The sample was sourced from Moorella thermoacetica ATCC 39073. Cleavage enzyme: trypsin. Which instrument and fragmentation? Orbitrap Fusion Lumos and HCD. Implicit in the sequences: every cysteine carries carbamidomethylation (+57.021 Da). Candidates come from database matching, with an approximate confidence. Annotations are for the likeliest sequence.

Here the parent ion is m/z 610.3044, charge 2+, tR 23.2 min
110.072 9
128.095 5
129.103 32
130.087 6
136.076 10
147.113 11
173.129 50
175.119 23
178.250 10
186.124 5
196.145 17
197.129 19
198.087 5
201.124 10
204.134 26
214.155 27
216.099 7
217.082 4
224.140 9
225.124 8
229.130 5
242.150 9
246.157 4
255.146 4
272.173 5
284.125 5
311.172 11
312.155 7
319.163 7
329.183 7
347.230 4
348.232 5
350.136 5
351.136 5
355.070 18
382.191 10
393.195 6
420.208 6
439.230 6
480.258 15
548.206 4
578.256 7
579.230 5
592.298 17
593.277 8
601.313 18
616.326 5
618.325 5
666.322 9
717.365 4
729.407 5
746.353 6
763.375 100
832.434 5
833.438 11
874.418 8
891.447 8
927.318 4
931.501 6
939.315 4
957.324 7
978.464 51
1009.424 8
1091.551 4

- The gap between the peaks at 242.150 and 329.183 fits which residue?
  Between the peaks lies a gap of 87.033, matching serine (S), for which the residue mass is 87.032.

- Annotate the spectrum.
  y1	175.119
y2	246.157
y4	480.258
y6	666.322
y7	763.375
y7++	382.191
y9	978.464
y10	1091.551
b2	242.150
b3	329.183
y2-NH3	229.130
y7-NH3	746.353
b2-H2O	224.140
b2-NH3	225.124
b3-H2O	311.172
b3-NH3	312.155
b4-H2O	439.230
a2	214.155
int LS-CO	173.129
int SQ-H2O	198.087
int LS	201.124
int SQ	216.099
int PGE	284.125
int GEY	350.136
Imm-Y	136.076

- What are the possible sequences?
  QLSQPGEYAAR
Match probability: 0.90
Other possibilities: none in contention